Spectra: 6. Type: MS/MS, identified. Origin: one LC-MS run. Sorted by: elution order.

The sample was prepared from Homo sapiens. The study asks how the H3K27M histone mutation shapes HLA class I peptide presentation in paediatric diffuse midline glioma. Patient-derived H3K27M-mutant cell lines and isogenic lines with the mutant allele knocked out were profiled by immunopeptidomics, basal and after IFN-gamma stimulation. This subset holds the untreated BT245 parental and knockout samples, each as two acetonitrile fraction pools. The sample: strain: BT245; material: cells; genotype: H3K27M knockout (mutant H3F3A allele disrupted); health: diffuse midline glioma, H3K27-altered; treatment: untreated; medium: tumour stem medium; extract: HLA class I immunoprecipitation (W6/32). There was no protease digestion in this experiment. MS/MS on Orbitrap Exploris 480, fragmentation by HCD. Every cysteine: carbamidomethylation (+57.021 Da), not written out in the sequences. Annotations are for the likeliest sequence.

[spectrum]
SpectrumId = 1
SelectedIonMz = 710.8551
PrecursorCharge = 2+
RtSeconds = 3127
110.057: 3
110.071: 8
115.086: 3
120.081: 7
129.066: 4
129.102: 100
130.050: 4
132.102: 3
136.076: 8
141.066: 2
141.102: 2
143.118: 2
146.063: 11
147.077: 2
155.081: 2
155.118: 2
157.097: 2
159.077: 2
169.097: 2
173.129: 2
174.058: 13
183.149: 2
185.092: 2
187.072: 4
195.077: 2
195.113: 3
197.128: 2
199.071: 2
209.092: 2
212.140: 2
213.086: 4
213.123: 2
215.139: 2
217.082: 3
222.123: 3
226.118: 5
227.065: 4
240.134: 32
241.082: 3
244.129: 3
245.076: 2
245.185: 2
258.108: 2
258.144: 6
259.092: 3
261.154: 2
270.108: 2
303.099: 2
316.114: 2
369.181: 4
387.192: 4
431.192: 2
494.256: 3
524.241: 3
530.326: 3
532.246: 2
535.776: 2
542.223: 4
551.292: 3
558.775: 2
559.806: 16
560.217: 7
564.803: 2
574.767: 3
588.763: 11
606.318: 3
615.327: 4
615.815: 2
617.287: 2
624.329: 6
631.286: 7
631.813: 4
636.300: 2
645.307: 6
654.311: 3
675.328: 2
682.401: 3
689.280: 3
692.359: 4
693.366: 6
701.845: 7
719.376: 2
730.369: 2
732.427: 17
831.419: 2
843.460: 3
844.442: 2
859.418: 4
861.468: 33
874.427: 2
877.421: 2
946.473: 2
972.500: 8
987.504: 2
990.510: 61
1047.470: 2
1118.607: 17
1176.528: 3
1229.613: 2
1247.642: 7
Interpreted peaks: y(1) 132.102 | a(1) 146.063 | b(1) 174.058 | internal EK-H2O 240.134 | internal EE-H2O 241.082 | y(2) 245.185 | internal EK 258.144 | internal EE 259.092 | b(2) 303.099 | b(3) 431.192 | b(8)^2 524.241 | y(4) 530.326 | b(4)-H2O 542.223 | y(9)-NH3^2 551.292 | y(9)^2 559.806 | b(9)^2 588.763 | y(10)-H2O^2 615.327 | y(10)-NH3^2 615.815 | y(10)^2 624.329 | b(10)-H2O^2 636.300 | b(10)^2 645.307 | b(5) 689.280 | prec-H2O^2 701.845 | y(6) 732.427 | y(7)-H2O 843.460 | y(7)-NH3 844.442 | y(7) 861.468 | y(8)-H2O 972.500 | y(8) 990.510 | b(8) 1047.470 | y(9) 1118.607 | b(9) 1176.528 | y(10) 1247.642
Peptide: (ac)-MEKEETTRELL
Estimated probability: 99%
Formula: C59H101N15O23S | Calculated mass: 1419.6915 Da | Mass error: +2.9 ppm | Explained intensity: 51%

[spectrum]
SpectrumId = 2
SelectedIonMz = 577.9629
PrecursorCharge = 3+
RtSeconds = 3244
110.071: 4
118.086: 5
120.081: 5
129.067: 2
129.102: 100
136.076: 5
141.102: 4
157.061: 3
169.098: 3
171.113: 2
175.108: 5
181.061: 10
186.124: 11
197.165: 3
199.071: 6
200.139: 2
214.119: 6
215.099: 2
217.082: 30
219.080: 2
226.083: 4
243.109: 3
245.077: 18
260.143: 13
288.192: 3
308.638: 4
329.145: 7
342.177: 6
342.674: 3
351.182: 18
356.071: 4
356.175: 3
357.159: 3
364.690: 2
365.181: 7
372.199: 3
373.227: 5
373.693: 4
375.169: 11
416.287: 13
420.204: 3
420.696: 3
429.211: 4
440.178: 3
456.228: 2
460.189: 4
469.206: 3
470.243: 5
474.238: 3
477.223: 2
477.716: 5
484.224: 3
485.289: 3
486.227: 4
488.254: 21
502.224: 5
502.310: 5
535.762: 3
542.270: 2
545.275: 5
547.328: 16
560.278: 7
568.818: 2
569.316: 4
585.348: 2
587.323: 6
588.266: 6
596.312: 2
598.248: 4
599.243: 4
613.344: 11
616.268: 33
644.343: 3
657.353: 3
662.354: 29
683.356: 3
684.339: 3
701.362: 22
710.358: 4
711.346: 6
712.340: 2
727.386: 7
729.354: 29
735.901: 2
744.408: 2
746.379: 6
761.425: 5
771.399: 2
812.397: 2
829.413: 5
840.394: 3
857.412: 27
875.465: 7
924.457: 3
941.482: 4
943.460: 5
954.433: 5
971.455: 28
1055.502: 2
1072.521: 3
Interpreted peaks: y(1) 118.086 | internal IG 171.113 | y(2) 175.108 | internal NV-CO 186.124 | internal NV 214.119 | a(2) 217.082 | internal QN 243.109 | b(2) 245.077 | internal MK 260.143 | y(3) 288.192 | b(5)^2 308.638 | internal NVD 329.145 | internal QNV 342.177 | b(6)-H2O^2 356.175 | b(6)^2 365.181 | internal TRN 372.199 | internal MKI 373.227 | internal DMK 375.169 | y(4) 416.287 | b(7)-H2O^2 420.204 | b(7)-NH3^2 420.696 | b(7)^2 429.211 | internal NVDM 460.189 | internal VDMK 474.238 | b(8)-H2O^2 477.223 | b(8)-NH3^2 477.716 | b(8)^2 486.227 | internal DMKI 488.254 | b(4) 502.224 | b(9)^2 535.762 | y(5) 547.328 | b(5)-NH3 599.243 | b(5) 616.268 | y(6)-H2O 644.343 | y(6) 662.354 | a(6) 701.362 | b(6)-H2O 711.346 | b(6) 729.354 | y(13)^2 744.408 | y(7) 761.425 | a(7) 829.413 | b(7) 857.412 | y(8) 875.465 | a(8) 943.460 | b(8)-NH3 954.433 | b(8) 971.455
Peptide: DETRNLQNVDMKIGV
Estimated probability: 99%
Formula: C71H122N22O26S | Calculated mass: 1730.8621 Da | Mass error: +2.7 ppm | Explained intensity: 58%

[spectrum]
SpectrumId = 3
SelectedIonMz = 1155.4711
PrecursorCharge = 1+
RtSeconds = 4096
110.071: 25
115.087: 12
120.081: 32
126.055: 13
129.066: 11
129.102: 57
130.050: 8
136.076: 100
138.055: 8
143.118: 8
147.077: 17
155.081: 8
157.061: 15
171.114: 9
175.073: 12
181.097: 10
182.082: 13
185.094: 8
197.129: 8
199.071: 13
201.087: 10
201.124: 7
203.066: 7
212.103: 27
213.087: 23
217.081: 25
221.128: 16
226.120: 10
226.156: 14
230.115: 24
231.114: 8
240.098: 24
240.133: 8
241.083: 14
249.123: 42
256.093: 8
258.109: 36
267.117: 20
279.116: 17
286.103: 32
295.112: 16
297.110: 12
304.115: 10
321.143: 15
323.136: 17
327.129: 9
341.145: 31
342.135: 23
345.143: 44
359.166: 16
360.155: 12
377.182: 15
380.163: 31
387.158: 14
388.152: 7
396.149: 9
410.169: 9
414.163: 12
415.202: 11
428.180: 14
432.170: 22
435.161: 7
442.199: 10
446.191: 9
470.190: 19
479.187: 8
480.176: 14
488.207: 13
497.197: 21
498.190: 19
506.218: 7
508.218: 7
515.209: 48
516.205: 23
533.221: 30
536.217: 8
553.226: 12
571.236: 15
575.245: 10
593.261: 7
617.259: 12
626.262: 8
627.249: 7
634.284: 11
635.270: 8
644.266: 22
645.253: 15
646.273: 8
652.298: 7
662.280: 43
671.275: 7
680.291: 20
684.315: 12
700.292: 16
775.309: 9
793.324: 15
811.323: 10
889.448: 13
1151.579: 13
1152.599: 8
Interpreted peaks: F immonium 120.081 | Y immonium 136.076 | a(2) 147.077 | b(2) 175.073 | y(1) 182.082 | b(3) 304.115 | y(2) 345.143 | internal QTF 377.182 | internal TFM 380.163 | b(4)-H2O 414.163 | b(4) 432.170 | internal SEQT 446.191 | b(5)-H2O 515.209 | b(5) 533.221 | a(6) 652.298 | b(6)-H2O 662.280 | b(6) 680.291 | b(7)-H2O 793.324 | b(7) 811.323
Peptide: SSEQTFMYY
Estimated probability: 99%
Formula: C52H70N10O18S | Calculated mass: 1154.4590 Da | Mass error: +4.2 ppm | Explained intensity: 30%

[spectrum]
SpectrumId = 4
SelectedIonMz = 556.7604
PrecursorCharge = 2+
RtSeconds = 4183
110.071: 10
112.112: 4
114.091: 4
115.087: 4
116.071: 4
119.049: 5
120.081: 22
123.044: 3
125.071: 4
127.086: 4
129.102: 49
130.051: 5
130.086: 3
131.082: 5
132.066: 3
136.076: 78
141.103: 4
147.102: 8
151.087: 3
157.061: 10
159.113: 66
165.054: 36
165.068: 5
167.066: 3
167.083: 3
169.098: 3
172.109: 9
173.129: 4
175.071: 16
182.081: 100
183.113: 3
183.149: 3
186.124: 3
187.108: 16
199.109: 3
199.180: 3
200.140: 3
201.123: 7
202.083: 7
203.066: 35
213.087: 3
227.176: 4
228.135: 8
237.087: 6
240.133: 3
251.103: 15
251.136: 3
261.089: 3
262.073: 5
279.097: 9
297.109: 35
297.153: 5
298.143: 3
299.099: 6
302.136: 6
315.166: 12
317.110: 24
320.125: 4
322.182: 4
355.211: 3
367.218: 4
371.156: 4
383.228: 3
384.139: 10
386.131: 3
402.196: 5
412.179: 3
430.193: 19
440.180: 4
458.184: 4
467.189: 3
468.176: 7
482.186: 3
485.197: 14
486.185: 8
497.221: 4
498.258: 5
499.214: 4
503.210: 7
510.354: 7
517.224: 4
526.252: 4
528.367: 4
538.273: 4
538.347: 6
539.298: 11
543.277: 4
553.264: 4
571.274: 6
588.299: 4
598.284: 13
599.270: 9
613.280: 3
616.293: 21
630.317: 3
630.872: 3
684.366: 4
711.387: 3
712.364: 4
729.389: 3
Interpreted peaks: Y immonium 136.076 | a(2) 159.113 | b(2)-H2O 169.098 | internal LS-CO 173.129 | internal DS-CO 175.071 | y(1) 182.081 | internal LS-H2O 183.113 | b(2) 187.108 | internal LL-CO 199.180 | internal NL-CO 200.140 | internal LS 201.123 | internal SN 202.083 | internal DS 203.066 | internal LL 227.176 | internal NL 228.135 | y(2)-H2O 279.097 | y(2) 297.109 | internal DSN-H2O 299.099 | b(3) 302.136 | internal SNL 315.166 | internal DSN 317.110 | b(4)-H2O 371.156 | y(3) 384.139 | internal DSNL 430.193 | b(5)-H2O 485.197 | b(5)-NH3 486.185 | y(4) 497.221 | b(5) 503.210 | a(6) 588.299 | b(6)-H2O 598.284 | b(6)-NH3 599.270 | b(6) 616.293
Peptide: SVDSNLLSDY
Estimated probability: 99%
Formula: C47H73N11O20 | Calculated mass: 1111.5033 Da | Mass error: +2.6 ppm | Explained intensity: 58%

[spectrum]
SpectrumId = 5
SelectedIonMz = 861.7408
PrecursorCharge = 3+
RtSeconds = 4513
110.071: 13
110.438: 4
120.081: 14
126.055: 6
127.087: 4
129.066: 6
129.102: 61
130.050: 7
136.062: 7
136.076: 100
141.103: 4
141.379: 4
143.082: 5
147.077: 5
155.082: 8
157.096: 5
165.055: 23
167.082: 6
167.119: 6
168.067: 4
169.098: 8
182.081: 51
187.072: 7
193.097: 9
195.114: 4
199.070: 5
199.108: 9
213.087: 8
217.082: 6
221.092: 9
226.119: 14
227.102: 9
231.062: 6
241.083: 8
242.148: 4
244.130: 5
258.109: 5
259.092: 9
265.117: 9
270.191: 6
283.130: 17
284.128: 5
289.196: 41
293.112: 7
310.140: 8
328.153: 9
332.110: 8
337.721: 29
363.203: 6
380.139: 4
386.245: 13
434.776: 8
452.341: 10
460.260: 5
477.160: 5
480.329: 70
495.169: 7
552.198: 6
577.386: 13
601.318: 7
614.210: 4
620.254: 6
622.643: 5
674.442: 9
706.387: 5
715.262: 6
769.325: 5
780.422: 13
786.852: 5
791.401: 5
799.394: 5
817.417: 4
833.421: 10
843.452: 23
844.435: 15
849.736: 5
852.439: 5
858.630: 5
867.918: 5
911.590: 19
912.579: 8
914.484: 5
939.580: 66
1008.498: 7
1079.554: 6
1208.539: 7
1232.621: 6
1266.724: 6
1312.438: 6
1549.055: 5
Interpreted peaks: b(2)-NH3^2 127.087 | Y immonium 136.076 | internal PA-CO 141.103 | internal PP-CO 167.119 | internal PA 169.098 | y(1) 182.081 | internal YG-CO 193.097 | internal PP 195.114 | internal DT-H2O 199.070 | internal PE-CO 199.108 | internal DT 217.082 | internal YG 221.092 | internal PE 227.102 | internal DD 231.062 | internal EE-H2O 241.083 | internal EE 259.092 | y(2)-H2O 265.117 | b(2) 270.191 | y(2) 283.130 | b(5)^2 289.196 | internal YE 293.112 | internal PET-H2O 310.140 | internal PET 328.153 | internal DDT 332.110 | b(6)^2 337.721 | internal PPPA 363.203 | y(3)-H2O 380.139 | b(7)^2 386.245 | b(8)^2 434.776 | internal PPPPA 460.260 | b(4) 480.329 | y(4)-H2O 495.169 | b(5) 577.386 | internal PETYE 620.254 | b(6) 674.442 | b(13)-H2O^2 706.387 | y(6)-H2O 715.262 | b(15)^2 844.435 | a(9) 911.590 | b(9) 939.580 | b(12) 1266.724
Peptide: RIPLPPPPAPETYEEYGYDDTY
Estimated probability: 99%
Formula: C120H167N25O39 | Calculated mass: 2582.1853 Da | Mass error: +5.9 ppm | Explained intensity: 61%

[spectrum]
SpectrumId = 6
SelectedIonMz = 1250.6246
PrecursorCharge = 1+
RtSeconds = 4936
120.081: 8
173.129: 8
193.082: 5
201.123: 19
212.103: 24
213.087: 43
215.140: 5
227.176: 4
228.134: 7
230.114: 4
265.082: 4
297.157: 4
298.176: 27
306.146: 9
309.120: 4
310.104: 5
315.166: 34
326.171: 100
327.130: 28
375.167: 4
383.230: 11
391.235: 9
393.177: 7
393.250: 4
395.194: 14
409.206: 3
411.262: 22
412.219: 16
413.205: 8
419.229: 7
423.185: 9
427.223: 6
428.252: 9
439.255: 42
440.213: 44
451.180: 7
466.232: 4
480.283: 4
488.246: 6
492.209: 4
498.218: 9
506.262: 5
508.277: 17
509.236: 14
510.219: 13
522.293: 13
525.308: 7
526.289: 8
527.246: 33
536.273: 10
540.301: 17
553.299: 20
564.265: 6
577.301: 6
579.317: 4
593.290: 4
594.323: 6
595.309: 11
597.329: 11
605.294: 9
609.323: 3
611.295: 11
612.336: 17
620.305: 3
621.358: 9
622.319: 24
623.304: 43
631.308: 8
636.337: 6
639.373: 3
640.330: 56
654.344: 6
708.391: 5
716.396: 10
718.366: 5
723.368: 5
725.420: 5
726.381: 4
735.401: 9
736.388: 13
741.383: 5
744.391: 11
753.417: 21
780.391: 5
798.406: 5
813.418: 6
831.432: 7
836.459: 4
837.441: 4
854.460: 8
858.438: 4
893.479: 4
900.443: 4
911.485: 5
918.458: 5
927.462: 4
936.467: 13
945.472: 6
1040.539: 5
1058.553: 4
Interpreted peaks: F immonium 120.081 | a(2) 173.129 | y(2) 193.082 | b(2) 201.123 | internal TGF 306.146 | b(3) 315.166 | internal PDI 326.171 | internal NPD 327.130 | internal TGFS 393.177 | b(4) 412.219 | internal ITGF 419.229 | internal PDII 439.255 | internal LNPD 440.213 | y(5) 498.218 | b(5) 527.246 | internal PDIIT 540.301 | y(6)-H2O 593.290 | internal PDIITG 597.329 | a(6) 612.336 | b(6)-H2O 622.319 | b(6)-NH3 623.304 | b(6) 640.330 | a(7) 725.420 | b(7)-H2O 735.401 | b(7)-NH3 736.388 | b(7) 753.417 | b(8)-H2O 836.459 | b(8)-NH3 837.441 | b(8) 854.460 | b(9)-H2O 893.479 | b(9) 911.485 | y(9)-H2O 918.458 | y(9) 936.467 | b(10)-H2O 1040.539 | b(10) 1058.553
Peptide: SLNPDIITGFSS
Estimated probability: 99%
Formula: C55H87N13O20 | Calculated mass: 1249.6190 Da | Mass error: -1.4 ppm | Explained intensity: 54%